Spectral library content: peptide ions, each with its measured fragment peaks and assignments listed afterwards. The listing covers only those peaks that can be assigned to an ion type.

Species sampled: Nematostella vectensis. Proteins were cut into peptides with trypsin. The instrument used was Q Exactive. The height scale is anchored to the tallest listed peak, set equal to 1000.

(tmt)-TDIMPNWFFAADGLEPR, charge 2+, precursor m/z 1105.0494
(112.087,45) [immonium R-NH3],(120.081,124) [immonium F],(158.092,47) [y(1)-NH3],(175.118,178) [y(1)],(212.102,60) [PN internal],(230.169,771) [whole tag]
(255.144,192) [y(2)-NH3],(272.171,751) [y(2)],(303.221,48) [a(1)],(331.216,92) [b(1)],(446.243,1000) [b(2)],(531.331,81) [a(3)]
(559.327,407) [b(3)],(571.318,777) [y(5)],(662.370,100) [a(4)],(690.367,507) [b(4)],(828.420,40) [y(8)],(901.458,98) [b(6)]
(975.484,68) [y(9)],(1059.539,83) [a(7)],(1087.533,51) [b(7)],(1096.546,41) [prec-NH3++],(1122.545,89) [y(10)],(1234.597,40) [b(8)]
(1308.630,56) [y(11)],(1422.662,48) [y(12)],(1519.724,452) [y(13)],(1638.762,73) [b(12)],(1650.769,128) [y(14)],(1763.858,120) [y(15)]
ID confidence: 99%

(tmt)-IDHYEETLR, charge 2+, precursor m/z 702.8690
(110.071,310) [immonium H],(112.086,69) [immonium R-NH3],(136.075,235) [immonium Y],(158.092,114) [y(1)-NH3],(175.118,591) [y(1)],(230.169,1000) [whole tag]
(288.200,42) [y(2)],(315.258,137) [a(1)],(343.252,101) [b(1)],(379.702,39) [b(4)++],(389.249,114) [y(3)],(458.279,507) [b(2)]
(508.745,60) [b(6)++],(518.288,99) [y(4)],(595.336,216) [b(3)],(694.362,149) [prec-NH3++],(758.395,63) [b(4)],(887.436,123) [b(5)]
(947.452,231) [y(7)],(1062.468,65) [y(8)],(1099.515,65) [b(7)-H2O]
ID confidence: 99%

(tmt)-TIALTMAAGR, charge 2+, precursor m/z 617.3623
(104.053,447) [immonium M],(112.087,227) [immonium R-NH3],(158.092,385) [y(1)-NH3],(175.118,671) [y(1)],(215.113,230) [y(2)-NH3],(230.169,1000) [whole tag]
(232.139,108) [y(2)],(286.150,181) [y(3)-NH3],(286.174,45) [ALT internal],(303.177,81) [y(3)],(303.222,237) [a(1)],(304.132,48) [TMA internal]
(331.217,632) [b(1)],(357.187,79) [y(4)-NH3],(374.213,101) [y(4)],(416.306,123) [a(2)],(444.300,307) [b(2)],(505.253,98) [y(5)]
(515.338,448) [b(3)],(606.302,196) [y(6)],(628.421,351) [b(4)],(711.457,269) [b(5)-H2O],(719.384,198) [y(7)],(729.468,665) [b(5)]
(790.421,440) [y(8)],(842.499,114) [b(6)-H2O],(860.508,252) [b(6)],(903.504,458) [y(9)],(931.545,271) [b(7)],(1002.582,112) [b(8)]
ID confidence: 99%

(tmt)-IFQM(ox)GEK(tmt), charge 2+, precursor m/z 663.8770
(120.080,52) [immonium F],(230.169,1000) [whole tag],(315.258,378) [a(1)],(343.253,439) [b(1)],(376.274,240) [y(1)],(462.325,167) [a(2)]
(490.321,198) [b(2)],(505.316,47) [y(2)],(562.336,206) [y(3)],(590.383,136) [a(3)],(618.379,165) [b(3)],(645.374,232) [y(4)-CH4SO]
(701.414,58) [b(4)-CH4SO],(758.434,35) [b(5)-CH4SO],(773.433,120) [y(5)-CH4SO],(887.479,81) [b(6)-CH4SO],(920.499,367) [y(6)-CH4SO],(984.494,60) [y(6)]
ID confidence: 99%